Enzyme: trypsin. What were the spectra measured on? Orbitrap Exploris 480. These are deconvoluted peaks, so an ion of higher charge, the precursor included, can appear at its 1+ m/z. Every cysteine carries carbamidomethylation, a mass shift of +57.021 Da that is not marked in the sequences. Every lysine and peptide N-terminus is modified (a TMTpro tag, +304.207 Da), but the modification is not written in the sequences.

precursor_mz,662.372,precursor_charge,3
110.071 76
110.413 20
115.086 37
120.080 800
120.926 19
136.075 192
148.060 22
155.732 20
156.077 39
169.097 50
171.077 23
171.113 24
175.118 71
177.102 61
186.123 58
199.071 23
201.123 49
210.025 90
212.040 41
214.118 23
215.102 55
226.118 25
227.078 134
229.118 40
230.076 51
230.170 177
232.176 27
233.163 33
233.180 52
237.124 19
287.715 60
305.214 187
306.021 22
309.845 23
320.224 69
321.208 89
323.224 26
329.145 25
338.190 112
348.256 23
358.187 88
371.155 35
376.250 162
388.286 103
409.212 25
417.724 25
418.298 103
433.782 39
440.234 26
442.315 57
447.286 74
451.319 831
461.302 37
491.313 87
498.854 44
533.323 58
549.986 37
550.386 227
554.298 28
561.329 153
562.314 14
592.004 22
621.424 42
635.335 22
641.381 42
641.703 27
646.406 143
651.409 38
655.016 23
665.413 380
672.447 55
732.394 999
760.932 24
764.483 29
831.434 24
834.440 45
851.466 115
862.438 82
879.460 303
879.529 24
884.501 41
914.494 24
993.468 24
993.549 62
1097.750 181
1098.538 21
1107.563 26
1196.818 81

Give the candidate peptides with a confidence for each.
AANNGFLDNVDVK
ID confidence: 99%

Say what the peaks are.
b(5) 732.394; y(1) 451.319; immonium F 120.080; y(3) 665.413; b(6) 879.460; y(2) 550.386; whole tag 305.214; b(1) 376.250; b(3) 561.329; a(6) 851.466; b(6)-17 862.438; b(2) 447.286; y(6) 993.549; int(NV-28) 186.123; int(VD) 215.102; int(DN) 230.076; int(LD-28) 201.123; int(LD) 229.118; y(4) 764.483; b(8) 1107.563; int(DNV) 329.145; int(NV) 214.118; a(1) 348.256

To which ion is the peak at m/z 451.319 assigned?
Peak m/z 451.319 -> y(1): the last residue (K), charge 1+.